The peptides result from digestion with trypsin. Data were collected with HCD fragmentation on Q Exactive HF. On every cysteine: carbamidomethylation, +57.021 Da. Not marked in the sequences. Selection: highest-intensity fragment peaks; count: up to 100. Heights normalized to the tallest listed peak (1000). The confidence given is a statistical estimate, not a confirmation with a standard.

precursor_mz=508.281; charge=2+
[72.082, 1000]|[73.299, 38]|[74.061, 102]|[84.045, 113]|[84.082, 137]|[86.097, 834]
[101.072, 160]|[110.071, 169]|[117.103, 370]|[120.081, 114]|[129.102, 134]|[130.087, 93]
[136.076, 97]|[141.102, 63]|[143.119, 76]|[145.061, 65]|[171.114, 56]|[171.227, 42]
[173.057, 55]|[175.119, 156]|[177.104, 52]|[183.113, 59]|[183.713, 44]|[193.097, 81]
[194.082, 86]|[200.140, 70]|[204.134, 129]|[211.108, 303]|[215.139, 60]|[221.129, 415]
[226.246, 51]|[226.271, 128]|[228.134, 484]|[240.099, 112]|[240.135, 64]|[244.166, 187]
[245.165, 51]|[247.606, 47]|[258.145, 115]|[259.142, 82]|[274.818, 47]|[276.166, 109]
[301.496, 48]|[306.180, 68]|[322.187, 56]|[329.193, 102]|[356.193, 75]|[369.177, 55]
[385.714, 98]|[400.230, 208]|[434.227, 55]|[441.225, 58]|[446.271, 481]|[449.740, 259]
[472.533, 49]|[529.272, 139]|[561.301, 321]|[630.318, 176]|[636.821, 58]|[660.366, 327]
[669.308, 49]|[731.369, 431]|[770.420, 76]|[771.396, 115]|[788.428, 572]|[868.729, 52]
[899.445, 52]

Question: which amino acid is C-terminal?
It is arginine (R).

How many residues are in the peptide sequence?
The peptide is 9 residues long.

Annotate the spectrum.
y1 +R = 175.119, y2 +T = 276.166, y4 +GI = 446.271, y5 +D = 561.301, y6 +V = 660.366, y7 +Q = 788.428, b2 +VQ = 228.134, b3 +Q = 356.193, y2-NH3 = 259.142, y7-H2O = 770.420, y7-NH3 = 771.396, y7-H2O 2+ = 385.714, y8-H2O 2+ = 449.740, b2-NH3 = 211.108, a2 = 200.140, int GI-CO = 143.119, int DG-CO = 145.061, int GI = 171.114, int DG = 173.057, int IT = 215.139, imm. V = 72.082, imm. T = 74.061, imm. Q-NH3 = 84.045, imm. L/I = 86.097, imm. Q = 101.072

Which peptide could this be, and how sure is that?
VQQVDGITR (firm)

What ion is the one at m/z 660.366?
m/z 660.366 is y6: the last 6 residues (VDGITR), charge 1+.

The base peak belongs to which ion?
Ion: imm. V. m/z: 72.082. Corresponds to the immonium ion of valine.

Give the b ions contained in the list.
b2 and b3.

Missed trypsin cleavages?
Missed cleavages: none.